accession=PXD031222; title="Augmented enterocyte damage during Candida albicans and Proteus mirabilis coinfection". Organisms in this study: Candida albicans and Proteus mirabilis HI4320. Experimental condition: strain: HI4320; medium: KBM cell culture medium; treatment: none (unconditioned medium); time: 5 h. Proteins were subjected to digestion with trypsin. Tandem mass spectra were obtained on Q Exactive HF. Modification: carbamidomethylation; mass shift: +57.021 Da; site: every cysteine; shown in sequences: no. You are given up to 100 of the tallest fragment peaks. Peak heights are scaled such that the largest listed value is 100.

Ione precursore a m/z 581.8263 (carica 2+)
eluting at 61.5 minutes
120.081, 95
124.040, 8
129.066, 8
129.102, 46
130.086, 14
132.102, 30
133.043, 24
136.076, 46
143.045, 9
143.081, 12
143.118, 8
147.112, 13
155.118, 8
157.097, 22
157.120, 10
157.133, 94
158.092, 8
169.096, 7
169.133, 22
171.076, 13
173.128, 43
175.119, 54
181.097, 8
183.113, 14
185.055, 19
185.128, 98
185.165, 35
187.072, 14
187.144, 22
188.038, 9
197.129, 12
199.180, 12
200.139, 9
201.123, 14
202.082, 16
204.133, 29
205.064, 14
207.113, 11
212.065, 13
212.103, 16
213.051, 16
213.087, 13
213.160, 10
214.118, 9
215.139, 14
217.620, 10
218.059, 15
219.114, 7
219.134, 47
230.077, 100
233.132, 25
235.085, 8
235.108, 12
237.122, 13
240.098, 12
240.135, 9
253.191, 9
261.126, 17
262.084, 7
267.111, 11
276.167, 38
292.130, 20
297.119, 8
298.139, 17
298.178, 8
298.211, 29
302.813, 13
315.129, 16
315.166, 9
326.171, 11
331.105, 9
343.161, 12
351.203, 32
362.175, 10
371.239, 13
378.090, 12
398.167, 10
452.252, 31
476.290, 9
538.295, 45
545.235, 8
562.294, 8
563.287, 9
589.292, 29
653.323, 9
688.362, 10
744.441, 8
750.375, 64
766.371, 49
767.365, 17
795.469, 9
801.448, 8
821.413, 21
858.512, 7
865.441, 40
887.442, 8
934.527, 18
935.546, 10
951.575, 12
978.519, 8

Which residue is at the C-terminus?
The residue is lysine (K).

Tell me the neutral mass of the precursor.
Neutral mass: 1161.638 Da; formula: (m/z − 1.00728) × 2.

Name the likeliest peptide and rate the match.
#1 ALIVGEQTFGK	confident

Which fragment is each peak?
m/z 120.081: immonium F
m/z 129.102: y1-H2O
m/z 130.086: y1-NH3
m/z 147.112: y1
m/z 157.133: a2
m/z 185.128: b2
m/z 204.133: y2
m/z 297.119: GEQ-H2O internal
m/z 298.211: b3
m/z 315.129: GEQ internal
m/z 351.203: y3
m/z 452.252: y4
m/z 562.294: y5-H2O
m/z 563.287: y5-NH3
m/z 766.371: y7
m/z 865.441: y8
m/z 978.519: y9
Probable co-eluting peptide: DNLAPDLSYR (2+), giving y1 175.119, b2 230.077, b3 343.161, y4 538.295, y5 653.323, y6 750.375, y7 821.413